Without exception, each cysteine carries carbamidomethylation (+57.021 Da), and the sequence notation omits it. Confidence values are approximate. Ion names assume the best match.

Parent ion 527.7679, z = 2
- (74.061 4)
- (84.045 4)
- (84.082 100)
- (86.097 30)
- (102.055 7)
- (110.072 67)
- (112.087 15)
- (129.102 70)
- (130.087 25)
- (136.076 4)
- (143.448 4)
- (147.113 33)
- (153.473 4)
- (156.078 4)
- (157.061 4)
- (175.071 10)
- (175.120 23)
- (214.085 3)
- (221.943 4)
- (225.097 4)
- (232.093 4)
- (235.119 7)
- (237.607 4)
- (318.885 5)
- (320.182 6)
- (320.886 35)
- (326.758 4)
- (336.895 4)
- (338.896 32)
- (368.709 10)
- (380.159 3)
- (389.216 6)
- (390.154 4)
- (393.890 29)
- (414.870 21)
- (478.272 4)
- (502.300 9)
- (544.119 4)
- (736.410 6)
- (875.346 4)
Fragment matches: 147.113 (y1 +K), 389.216 (y5), 502.300 (y6 +I), 320.182 (y7^2+ +H), 736.410 (y8 +P), 368.709 (y8^2+), 175.071 (b2 +SS), 232.093 (b3 +G), 129.102 (y1-H2O), 130.087 (y1-NH3), 157.061 (b2-H2O), 214.085 (b3-H2O), 84.082 (imm(K-NH3)), 86.097 (imm(L/I)), 110.072 (imm(H))
Call: SSGSPHIGGGAK
Probability correct: 0.99
Modified residues: none; Formula: C43H71N15O16; Precursor mass error: +0.9 ppm; Bond coverage: 7 of 11; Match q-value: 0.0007

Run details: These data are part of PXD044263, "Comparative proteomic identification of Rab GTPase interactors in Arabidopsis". Sample origin: Arabidopsis thaliana. The proteins had been digested by trypsin. Instrument of acquisition: Q Exactive.